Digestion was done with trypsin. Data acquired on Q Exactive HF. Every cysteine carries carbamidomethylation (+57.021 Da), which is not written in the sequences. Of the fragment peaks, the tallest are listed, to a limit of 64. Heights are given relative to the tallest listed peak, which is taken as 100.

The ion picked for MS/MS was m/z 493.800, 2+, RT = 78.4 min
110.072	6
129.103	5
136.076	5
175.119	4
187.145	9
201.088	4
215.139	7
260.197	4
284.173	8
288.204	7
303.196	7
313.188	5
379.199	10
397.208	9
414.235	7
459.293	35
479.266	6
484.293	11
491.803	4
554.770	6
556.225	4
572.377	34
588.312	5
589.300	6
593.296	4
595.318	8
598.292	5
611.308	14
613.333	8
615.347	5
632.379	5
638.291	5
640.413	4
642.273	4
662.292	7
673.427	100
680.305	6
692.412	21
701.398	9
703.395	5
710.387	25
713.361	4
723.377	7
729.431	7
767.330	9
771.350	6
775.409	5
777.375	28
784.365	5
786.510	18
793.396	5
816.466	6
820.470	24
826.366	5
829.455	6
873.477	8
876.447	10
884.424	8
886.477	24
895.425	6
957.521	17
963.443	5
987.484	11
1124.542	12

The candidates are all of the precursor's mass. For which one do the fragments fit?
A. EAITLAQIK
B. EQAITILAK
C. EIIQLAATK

The answer is A.

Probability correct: 99%
Fragment matches:
| m/z | ion |
|---|---|
| 129.103 | y1-H2O |
| 201.088 | b2 |
| 260.197 | y2 |
| 313.188 | int LAQ |
| 397.208 | b4-H2O |
| 414.235 | int TLAQ |
| 459.293 | y4 |
| 572.377 | y5 |
| 673.427 | y6 |
| 786.510 | y7 |